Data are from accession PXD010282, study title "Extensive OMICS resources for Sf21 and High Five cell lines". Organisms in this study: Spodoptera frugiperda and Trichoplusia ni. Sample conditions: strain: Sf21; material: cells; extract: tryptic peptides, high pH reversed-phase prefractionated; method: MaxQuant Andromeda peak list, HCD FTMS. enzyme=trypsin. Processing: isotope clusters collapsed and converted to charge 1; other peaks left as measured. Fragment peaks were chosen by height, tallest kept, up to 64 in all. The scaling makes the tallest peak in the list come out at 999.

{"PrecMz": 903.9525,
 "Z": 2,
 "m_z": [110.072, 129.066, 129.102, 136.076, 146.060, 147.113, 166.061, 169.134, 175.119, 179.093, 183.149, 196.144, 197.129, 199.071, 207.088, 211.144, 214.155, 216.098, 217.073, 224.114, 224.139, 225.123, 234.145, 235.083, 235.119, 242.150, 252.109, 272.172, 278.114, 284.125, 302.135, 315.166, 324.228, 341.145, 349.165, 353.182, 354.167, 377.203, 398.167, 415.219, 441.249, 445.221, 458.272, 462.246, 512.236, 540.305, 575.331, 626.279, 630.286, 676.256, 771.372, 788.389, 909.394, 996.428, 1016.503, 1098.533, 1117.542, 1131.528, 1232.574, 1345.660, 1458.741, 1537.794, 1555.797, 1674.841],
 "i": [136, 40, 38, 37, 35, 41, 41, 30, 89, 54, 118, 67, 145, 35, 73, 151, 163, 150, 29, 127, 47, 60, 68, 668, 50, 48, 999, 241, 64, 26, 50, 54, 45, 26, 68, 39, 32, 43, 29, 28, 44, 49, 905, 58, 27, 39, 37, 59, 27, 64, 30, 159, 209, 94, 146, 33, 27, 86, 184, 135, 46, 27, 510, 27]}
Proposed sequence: NHPLLTDLDNTDPVSR
Conf.: 0.99
Molecular formula: C76H123N23O28 | Calculated monoisotopic mass: 1805.8908 Da | Precursor mass error: -0.2 ppm | Explained intensity: 72% | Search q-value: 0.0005 | Source protein: Putative rRNA methyltransferase (LOC118266731, A0A2H1VBU3) | Precursor neutral mass: 1805.890 Da
Ions assigned: 110.072 (imm. H) | 169.134 (internal PV-CO) | 175.119 (y1) | 183.149 (internal PL-CO) | 197.129 (internal PV) | 211.144 (internal PL) | 216.098 (internal NT) | 224.114 (a2) | 235.083 (b2-NH3) | 235.119 (internal HP) | 252.109 (b2) | 324.228 (internal PLL) | 349.165 (b3) | 441.249 (y4-NH3) | 445.221 (b4-NH3) | 458.272 (y4) | 462.246 (b4) | 540.305 (internal PLLTD) | 575.331 (b5) | 788.389 (y7) | 1016.503 (y9) | 1131.528 (y10) | 1232.574 (y11) | 1345.660 (y12) | 1458.741 (y13) | 1537.794 (y14-H2O) | 1555.797 (y14) | 1674.841 (y15-H2O)